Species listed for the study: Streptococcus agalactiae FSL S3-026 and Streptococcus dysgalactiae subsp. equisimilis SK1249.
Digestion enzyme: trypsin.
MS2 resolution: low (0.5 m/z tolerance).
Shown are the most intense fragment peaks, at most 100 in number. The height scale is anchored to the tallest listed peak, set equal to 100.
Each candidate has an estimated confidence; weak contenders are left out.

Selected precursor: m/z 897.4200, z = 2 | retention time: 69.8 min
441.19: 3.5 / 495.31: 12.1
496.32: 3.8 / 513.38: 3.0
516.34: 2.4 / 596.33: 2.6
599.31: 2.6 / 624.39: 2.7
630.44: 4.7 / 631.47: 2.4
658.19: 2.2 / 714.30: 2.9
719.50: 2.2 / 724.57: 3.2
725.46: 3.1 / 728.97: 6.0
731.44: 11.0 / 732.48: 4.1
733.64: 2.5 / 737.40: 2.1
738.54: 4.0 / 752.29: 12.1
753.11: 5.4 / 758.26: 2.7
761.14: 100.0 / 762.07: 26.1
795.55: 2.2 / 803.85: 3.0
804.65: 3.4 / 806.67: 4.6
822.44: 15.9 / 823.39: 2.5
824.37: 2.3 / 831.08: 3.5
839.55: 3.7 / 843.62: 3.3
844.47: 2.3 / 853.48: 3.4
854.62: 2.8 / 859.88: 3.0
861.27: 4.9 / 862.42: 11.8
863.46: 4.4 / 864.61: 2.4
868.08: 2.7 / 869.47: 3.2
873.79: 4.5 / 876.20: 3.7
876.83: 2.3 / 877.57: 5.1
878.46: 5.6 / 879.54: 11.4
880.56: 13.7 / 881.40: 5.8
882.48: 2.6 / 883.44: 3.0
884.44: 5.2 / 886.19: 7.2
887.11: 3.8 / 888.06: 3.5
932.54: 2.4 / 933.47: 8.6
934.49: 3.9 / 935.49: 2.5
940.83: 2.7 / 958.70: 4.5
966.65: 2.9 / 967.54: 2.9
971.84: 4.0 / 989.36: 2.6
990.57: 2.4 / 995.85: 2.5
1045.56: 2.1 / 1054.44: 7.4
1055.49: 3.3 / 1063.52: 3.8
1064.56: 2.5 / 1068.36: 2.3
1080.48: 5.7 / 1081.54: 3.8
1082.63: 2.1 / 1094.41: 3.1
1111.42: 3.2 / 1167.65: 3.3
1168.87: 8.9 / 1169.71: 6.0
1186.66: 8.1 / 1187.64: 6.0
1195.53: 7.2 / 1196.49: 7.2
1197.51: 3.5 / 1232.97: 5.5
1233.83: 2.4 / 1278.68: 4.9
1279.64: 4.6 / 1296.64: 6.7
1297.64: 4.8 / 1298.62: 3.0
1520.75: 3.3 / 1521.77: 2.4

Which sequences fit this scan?
SWPDIDFAMTNNGGIR
P(correct): 99%
Runners-up: none in contention

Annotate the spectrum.
y14²⁺ at 761.14, y8 at 862.42, y7 at 731.44, y9 at 933.47, y11 at 1195.53, y10 at 1080.48, b11 at 1278.68, y6 at 630.44, b11 iso1 at 1279.64, y8 iso1 at 863.46, y7 iso1 at 732.48, y9 iso1 at 934.49, y10 iso1 at 1081.54, y14 at 1520.75, b6 at 714.30, b5 at 599.31, y14 iso1 at 1521.77, y5 at 516.34, b8 at 932.54, y6 iso1 at 631.47

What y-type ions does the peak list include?
y5, y6, y7, y8, y9, y10, y11 and y14.